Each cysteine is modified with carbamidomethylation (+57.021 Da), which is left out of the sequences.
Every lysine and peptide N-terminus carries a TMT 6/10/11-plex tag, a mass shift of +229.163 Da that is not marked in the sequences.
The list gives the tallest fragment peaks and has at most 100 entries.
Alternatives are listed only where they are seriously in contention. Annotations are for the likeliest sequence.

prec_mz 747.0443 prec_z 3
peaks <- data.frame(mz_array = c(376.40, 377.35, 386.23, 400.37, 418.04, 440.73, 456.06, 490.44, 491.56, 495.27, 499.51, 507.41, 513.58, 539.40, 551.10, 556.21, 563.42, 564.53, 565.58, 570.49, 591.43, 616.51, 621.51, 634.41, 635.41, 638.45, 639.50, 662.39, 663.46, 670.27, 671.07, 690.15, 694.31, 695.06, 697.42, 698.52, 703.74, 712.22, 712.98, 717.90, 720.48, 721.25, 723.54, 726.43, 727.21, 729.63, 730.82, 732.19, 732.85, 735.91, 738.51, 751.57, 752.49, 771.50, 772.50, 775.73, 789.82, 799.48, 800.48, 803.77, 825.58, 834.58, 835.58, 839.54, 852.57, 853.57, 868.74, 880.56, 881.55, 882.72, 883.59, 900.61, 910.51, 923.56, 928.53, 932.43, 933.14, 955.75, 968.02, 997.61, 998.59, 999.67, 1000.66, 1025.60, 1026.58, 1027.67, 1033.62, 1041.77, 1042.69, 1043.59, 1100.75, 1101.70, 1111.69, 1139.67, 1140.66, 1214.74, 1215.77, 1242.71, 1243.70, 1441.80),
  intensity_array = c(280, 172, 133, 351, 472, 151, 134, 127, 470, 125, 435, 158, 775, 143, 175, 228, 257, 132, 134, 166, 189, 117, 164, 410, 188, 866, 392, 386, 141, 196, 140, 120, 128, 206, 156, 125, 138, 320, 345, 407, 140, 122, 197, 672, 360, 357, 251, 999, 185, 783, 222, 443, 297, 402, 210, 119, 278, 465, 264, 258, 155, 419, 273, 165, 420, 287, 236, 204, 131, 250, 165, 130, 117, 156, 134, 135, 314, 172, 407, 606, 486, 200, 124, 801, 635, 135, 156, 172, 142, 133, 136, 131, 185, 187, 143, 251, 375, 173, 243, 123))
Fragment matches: 563.42 = y5; 634.41 = y6; 771.50 = y7; 900.61 = y8; 997.61 = y9; 499.51 = y9 2+; 1111.69 = y10; 638.45 = b4; 751.57 = b5; 852.57 = b6; 1242.71 = b9; 803.77 = b12 2+; 882.72 = b14 2+; 834.58 = b6-H2O; 723.54 = a5; 635.41 = y6 isotope; 639.50 = b4 isotope; 772.50 = y7 isotope; 835.58 = b6-H2O isotope; 853.57 = b6 isotope; 998.59 = y9 isotope
ID: GFGFITFT[Formyl]NPEHASVAMR
Posterior probability: 0.55
Other candidates: GFGFITFTNPEHAS[Formyl]VAMR (prob. 0.25)
The doubt is over which residue is modified.

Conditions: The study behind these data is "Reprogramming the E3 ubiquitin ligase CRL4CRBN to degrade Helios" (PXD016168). The sample material stems from Homo sapiens. The sample: run type: fraction series; strain: Jurkat; material: cells; health: T-cell acute lymphoblastic leukemia cell line; time: 4 hours; tmt channels: vehicle (DMSO) x3, ALV1 1 µM, ALV2 1 µM; fraction: 17. The protease used was trypsin. Setup: Orbitrap Fusion Lumos, CID. Expect fragment mass errors of up to 0.5 m/z.